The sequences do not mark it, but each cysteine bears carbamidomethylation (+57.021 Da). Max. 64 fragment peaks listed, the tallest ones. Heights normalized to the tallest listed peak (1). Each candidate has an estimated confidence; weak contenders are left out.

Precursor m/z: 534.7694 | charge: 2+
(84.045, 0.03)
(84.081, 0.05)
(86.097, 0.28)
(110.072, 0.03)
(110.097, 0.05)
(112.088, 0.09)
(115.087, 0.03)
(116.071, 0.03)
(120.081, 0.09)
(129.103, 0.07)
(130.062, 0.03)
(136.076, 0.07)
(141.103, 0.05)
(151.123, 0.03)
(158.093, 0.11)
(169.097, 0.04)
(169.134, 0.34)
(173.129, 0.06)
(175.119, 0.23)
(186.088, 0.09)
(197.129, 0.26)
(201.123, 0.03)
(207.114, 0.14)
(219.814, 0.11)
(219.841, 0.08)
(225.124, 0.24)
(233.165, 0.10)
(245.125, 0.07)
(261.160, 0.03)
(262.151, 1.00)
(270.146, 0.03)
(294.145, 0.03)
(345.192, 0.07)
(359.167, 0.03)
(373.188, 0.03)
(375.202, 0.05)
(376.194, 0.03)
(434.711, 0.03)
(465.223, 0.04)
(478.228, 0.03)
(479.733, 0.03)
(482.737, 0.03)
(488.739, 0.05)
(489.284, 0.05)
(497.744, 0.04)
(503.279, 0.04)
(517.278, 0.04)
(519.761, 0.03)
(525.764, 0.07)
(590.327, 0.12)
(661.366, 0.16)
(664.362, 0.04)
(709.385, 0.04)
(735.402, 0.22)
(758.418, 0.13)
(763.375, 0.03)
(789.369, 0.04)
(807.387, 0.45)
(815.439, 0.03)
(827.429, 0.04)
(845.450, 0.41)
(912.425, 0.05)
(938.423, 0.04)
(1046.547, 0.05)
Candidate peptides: unassigned

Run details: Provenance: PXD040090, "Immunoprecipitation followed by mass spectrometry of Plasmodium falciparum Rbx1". The sample was taken from Plasmodium falciparum 3D7. Parasite lysates (NP-40) immunoprecipitated with Myc-Trap beads; eluates stacked on SDS-PAGE, in-gel trypsin digestion; LC-MS/MS on Q Exactive HF with HCD fragmentation. Experimental condition: treatment: Myc-Trap immunoprecipitation; extract: anti-Myc immunoprecipitate eluate. Protease: trypsin. Instrument: Q Exactive HF; fragmentation: HCD.